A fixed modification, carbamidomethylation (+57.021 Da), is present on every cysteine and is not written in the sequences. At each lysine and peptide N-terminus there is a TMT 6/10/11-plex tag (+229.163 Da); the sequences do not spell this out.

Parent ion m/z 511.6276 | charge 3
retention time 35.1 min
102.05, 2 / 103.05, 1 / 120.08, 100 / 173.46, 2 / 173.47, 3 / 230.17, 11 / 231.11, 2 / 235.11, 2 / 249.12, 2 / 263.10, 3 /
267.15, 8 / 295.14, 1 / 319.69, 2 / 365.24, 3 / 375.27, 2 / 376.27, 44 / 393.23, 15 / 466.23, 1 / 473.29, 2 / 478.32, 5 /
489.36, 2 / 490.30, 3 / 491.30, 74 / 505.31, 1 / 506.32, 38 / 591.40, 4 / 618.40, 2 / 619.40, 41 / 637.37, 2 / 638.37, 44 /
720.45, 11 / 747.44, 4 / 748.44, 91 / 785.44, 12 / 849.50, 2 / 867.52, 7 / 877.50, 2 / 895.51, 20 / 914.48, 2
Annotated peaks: y1 (376.27) | y2 (491.30) | y3 (638.37) | y3²⁺ (319.69) | y4 (785.44) | y5 (914.48) | b1 (393.23) | b2 (506.32) | b3 (619.40) | b4 (748.44) | b5 (895.51) | y2-H2O (473.29) | b5-H2O (877.50) | a1 (365.24) | a2 (478.32) | a3 (591.40) | a4 (720.45) | a5 (867.52) | int(FD-CO) (235.11) | int(FD) (263.10) | int(FF-CO) (267.15) | int(FF) (295.14) | immonium E (102.05) | immonium F (120.08) | cleaved tag (230.17)
Sequence: YLLEFFDK
Certainty: 99%
Modifications: only the fixed ones; Chemical formula: C70[13C]8H115N11[15N]2O18; Calculated monoisotopic mass: 1531.8692 Da; Error: -5.4 ppm; Explained intensity: 95%; Cleavages seen: 7 of 7; From protein: HTH La-type RNA-binding domain-containing protein (CTHT_0009940, G0S0G5); Species: Chaetomium thermophilum; Observed mass: 1531.861 Da; Order taken from the database: none

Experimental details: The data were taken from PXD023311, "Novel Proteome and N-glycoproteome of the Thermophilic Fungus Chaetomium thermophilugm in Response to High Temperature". Sample source (organism): Thermochaetoides thermophila. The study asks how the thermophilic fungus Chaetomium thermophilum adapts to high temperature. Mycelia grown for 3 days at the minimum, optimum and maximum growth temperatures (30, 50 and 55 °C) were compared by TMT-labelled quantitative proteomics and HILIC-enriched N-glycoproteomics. Conditions of this sample: strain: CGMCC 3.17990; material: mycelium; medium: CCM medium; time: 3 days growth; temperature: 30, 50 and 55 °C mixed in one TMT set; fraction: 14. The peptides result from digestion with trypsin. Spectra were recorded on Q Exactive Plus using HCD fragmentation.